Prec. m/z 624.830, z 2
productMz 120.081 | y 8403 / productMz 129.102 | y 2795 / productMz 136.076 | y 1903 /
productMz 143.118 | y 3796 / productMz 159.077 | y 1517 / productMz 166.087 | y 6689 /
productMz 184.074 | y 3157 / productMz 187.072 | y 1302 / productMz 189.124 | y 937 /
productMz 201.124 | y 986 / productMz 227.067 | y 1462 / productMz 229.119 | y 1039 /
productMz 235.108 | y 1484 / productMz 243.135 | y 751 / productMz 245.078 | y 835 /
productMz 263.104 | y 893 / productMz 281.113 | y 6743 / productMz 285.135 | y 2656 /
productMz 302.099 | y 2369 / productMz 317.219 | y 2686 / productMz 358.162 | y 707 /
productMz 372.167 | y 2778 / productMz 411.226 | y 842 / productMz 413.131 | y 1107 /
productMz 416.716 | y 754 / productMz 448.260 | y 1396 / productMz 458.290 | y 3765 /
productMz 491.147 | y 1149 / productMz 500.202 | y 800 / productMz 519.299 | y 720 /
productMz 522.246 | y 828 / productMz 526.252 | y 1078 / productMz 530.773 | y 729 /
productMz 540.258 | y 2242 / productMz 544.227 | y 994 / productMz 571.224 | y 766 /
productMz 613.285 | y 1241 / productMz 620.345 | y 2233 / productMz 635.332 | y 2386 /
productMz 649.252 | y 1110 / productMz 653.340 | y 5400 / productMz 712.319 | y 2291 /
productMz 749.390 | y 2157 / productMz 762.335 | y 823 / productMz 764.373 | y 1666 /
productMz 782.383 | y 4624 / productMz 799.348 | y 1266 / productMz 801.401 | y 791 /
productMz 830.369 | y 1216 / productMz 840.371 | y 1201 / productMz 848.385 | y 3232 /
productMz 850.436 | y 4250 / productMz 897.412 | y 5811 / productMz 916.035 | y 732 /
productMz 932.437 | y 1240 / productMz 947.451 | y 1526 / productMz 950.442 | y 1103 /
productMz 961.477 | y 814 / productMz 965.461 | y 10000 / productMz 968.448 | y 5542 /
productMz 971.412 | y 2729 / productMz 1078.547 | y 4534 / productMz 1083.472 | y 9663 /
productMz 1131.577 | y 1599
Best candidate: GLIDTETAMKAV
P(correct): 0.99
Modified residues: none; Share of listed intensity explained: 26%; Cleavages seen: 10 of 11; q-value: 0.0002; Protein: 11-beta-hydroxysteroid dehydrogenase 1 (HSD11B1, P28845); Location: 216-227; Precursor neutral mass: 1247.645 Da; Order taken from the database: G1-L2
Ion assignments:
- 189.124: y2
- 317.219: y3
- 448.260: y4
- 519.299: y5
- 620.345: y6
- 749.390: y7
- 850.436: y8
- 965.461: y9
- 1078.547: y10
- 801.401: b8
- 932.437: b9
- 530.773: b10^2
- 1131.577: b11
- 416.716: y8-H2O^2
- 947.451: y9-H2O
- 143.118: a2
Apparently also in the isolation window: FHSPALEDADF/2 at m/z 624.78, with y1 166.087, y2 281.113, b2 285.135, b3 372.167, b5 540.258, b6 653.340, b7 782.383, b8 897.412, b9 968.448, b10 1083.472

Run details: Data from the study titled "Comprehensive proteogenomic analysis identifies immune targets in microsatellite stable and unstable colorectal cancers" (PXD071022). Source organism: Homo sapiens. Recorded for this sample: material: primary tumor tissue (colon); clinical group: colorectal adenocarcinoma; extract: HLA class I peptides (W6/32 immunoprecipitation). Undigested sample; no protease applied. Instrument used: Orbitrap Ascend.